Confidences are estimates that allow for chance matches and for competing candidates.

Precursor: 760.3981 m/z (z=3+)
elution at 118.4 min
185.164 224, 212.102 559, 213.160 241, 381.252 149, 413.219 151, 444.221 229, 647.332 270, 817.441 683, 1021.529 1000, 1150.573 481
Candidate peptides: {"VLMSVGFAPNIEGFGLENTGVK": 0.60, "something else": 0.40}
Observed mass: 2278.172 Da
Explained peaks:
- 1021.53: y10
- 817.44: y8
- 212.10: int PN
- 1150.57: y11
- 647.33: y6
- 213.16: b2
- 185.16: a2
- 413.22: b4-H2O

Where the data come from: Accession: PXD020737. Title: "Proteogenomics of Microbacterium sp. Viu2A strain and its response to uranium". The sample analysed here came from Microbacterium sp. The sample: strain: Viu2A. The sample was digested using trypsin. The mass spectrometer was Q Exactive HF.